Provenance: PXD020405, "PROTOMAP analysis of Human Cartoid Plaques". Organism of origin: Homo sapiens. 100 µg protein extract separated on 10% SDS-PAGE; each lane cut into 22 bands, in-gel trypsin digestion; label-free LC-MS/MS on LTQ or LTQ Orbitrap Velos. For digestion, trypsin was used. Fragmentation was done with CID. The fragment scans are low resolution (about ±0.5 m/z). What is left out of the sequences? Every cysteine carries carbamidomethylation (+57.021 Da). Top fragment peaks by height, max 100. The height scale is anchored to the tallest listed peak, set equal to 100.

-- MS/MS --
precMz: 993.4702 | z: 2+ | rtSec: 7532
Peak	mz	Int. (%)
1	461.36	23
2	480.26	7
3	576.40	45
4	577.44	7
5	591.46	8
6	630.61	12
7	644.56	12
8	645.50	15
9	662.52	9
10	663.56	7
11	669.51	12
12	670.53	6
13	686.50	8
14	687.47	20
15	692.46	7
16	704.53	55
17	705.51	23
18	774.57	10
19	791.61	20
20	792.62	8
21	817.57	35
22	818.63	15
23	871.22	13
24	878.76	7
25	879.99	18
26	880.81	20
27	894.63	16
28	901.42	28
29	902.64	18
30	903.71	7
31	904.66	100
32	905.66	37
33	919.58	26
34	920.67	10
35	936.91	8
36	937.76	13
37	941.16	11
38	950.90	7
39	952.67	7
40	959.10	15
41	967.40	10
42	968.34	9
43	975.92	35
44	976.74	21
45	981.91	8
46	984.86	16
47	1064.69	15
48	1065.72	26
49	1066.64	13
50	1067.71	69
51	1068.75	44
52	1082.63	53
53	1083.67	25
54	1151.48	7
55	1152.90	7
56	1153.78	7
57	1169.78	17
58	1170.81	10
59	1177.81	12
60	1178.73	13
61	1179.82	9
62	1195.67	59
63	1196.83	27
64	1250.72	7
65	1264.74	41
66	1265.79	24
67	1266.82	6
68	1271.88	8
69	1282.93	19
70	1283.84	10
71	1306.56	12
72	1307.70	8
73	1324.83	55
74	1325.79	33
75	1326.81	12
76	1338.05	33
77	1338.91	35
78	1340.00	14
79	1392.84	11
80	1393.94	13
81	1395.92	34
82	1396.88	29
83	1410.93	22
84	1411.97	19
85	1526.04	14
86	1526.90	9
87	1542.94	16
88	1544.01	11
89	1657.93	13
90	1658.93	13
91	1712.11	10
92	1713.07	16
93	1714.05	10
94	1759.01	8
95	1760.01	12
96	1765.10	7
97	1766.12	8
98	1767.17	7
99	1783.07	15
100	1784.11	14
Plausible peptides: unknown
Neutral mass: 1984.926 Da